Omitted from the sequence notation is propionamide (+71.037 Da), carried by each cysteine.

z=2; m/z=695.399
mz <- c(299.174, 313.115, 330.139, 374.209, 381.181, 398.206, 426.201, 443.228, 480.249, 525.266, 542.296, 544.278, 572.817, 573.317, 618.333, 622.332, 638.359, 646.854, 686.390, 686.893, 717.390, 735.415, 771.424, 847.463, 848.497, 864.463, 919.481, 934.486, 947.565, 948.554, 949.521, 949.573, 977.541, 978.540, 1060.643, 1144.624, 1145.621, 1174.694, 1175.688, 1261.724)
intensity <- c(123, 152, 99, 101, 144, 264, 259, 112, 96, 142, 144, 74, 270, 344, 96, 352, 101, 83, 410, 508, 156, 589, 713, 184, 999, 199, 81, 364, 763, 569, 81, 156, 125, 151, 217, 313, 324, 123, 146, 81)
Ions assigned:
313.115 b3-17
330.139 b3
426.201 b4-17
443.228 b4
525.266 b5-17
542.296 b5
622.332 y5
638.359 b6-17
686.390 precursor-18^2+
686.893 precursor-17^2+
735.415 y6
848.497 y7
947.565 y8
1060.643 y9
1174.694 y10
1175.688 y10 isotope
1261.724 y11
Ranking: {"QSNIVLLTQAFR": "very strong"}
Mods: none
Calculated monoisotopic mass: 1388.7776 Da
Explained intensity: 51%
Cleavages seen: 7 of 11
Protein: Glutaminase kidney isoform, mitochondrial (GLS, O94925)
Precursor neutral mass: 1388.783 Da

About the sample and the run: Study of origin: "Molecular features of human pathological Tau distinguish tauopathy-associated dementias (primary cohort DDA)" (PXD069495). The sample comes from Homo sapiens. Experimental condition: material: cerebral cortex; clinical group: chronic traumatic encephalopathy; extract: sarkosyl-insoluble fraction. Digest: trypsin. The instrument was timsTOF Pro.